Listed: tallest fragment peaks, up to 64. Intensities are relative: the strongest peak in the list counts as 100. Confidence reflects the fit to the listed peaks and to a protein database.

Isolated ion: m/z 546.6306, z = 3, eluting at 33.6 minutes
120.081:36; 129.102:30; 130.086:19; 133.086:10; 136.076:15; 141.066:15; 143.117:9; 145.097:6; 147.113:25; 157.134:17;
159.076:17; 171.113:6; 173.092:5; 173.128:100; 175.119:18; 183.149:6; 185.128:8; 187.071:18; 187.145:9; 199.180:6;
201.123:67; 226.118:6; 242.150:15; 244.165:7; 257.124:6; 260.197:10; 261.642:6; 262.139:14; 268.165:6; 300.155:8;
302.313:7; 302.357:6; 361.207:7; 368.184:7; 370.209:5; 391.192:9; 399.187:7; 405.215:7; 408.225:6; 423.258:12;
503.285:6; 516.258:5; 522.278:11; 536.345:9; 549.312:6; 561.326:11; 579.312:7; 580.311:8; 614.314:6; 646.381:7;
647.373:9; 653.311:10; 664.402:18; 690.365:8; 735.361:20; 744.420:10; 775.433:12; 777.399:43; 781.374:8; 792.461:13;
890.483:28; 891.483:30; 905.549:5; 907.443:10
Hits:
1. LRHDMQLLQNLEK - 0.90
Modifications: none | Molecular formula: C70H120N22O21S | Monoisotopic mass: 1636.8719 Da | Error: -1.2 ppm | Share of listed intensity explained: 16% | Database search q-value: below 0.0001 | Stretches of unproven order: L1-D4, L8-Q9, N10-E12
Ions assigned: {"129.10": "y1-H2O+", "130.09": "y1-NH3+", "147.11": "y1+", "261.64": "b4++", "391.19": "b6++", "503.29": "y4+", "522.28": "b4+", "614.31": "y5-NH3+", "653.31": "b5+", "744.42": "y6+", "781.37": "b6+"}
Apparently also in the isolation window: ADLQQLYIK, charge 2, m/z 546.31; its peaks: b2+ 187.07, y2+ 260.20, b3+ 300.16, y3+ 423.26, y4+ 536.35, y5+ 664.40, y6+ 792.46, y7+ 905.55

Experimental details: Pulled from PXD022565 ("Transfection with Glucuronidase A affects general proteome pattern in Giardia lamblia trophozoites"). This sample is of Giardia duodenalis assemblage B origin. Conditions of this sample: strain: WBC6; material: trophozoites; genotype: wild type (untransfected); medium: modified TYI-S-33. The digest was prepared with trypsin. Fragmentation was carried out by HCD, with Q Exactive HF as the instrument.